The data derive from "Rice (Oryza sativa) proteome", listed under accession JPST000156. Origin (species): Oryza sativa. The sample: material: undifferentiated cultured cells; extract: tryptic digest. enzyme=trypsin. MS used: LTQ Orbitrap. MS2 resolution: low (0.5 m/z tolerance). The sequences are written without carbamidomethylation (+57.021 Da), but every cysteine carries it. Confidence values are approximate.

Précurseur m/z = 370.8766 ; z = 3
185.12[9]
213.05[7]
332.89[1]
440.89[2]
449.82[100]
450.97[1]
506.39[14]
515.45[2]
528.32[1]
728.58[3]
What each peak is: y4 528.32 | y6 +SL 728.58 | y8^2 +GI 449.82 | y9^2 +I 506.39 | b2 +VI 213.05 | a2 185.12
Ranking:
1. VIGISLDEHK (confidence 90%)
Modified residues: none
Explained intensity: 96%
Observed mass: 1109.608 Da
Residues the ladder does not order: G3-I4, S5-L6, D7-K10